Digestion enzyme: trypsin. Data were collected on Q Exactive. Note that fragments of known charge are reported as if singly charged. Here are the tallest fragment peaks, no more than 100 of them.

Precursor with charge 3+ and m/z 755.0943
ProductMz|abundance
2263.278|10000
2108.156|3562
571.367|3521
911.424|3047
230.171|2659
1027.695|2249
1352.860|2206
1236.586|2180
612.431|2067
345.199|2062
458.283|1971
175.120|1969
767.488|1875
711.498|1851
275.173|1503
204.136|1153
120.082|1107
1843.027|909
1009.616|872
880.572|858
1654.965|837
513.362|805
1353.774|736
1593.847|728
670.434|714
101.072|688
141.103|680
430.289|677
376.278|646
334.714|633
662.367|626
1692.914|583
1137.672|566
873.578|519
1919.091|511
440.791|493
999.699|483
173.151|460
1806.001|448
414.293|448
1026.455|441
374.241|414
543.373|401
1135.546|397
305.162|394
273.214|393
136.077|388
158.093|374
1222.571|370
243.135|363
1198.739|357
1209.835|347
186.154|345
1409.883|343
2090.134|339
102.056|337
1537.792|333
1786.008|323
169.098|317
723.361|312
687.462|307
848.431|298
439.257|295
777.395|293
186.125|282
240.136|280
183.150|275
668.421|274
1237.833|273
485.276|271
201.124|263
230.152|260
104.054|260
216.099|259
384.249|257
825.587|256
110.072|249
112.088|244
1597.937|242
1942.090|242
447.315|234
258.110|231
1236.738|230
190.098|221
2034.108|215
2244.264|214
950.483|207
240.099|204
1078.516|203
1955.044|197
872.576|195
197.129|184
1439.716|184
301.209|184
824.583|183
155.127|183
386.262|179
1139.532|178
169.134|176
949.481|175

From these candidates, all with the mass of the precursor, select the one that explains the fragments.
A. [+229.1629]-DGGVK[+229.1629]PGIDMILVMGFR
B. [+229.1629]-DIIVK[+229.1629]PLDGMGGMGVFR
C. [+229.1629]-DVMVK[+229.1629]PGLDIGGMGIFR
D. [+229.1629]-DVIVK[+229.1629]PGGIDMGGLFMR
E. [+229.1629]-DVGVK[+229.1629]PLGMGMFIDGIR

[+229.1629]-DIIVK[+229.1629]PLDGMGGMGVFR, choice B. Matched ions (b and y): 7 for A, 24 for B, 4 for C, 3 for D and 3 for E.

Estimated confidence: confident
Matched peaks: 175.120 is y1 | 305.162 is y5(2+) | 723.361 is y7 | 911.424 is y9 | 1026.455 is y10 | 1139.532 is y11 | 1236.586 is y12 | 1593.847 is y13 | 1692.914 is y14 | 1806.001 is y15 | 1919.091 is y16 | 345.199 is b1 | 458.283 is b2 | 571.367 is b3 | 670.434 is b4 | 1027.695 is b5 | 1237.833 is b7 | 1352.860 is b8 | 1409.883 is b9 | 1597.937 is b11 | 1654.965 is b12 | 1786.008 is b13 | 1843.027 is b14 | 1942.090 is b15 | 158.093 is y1-NH3 | 668.421 is b8-NH3(2+) | 430.289 is a2 | 543.373 is a3 | 999.699 is a5 | 1209.835 is a7 | 2263.278 is prec | 104.054 is imm(M) | 112.088 is imm(R-NH3) | 120.082 is imm(F) | 230.171 is whole tag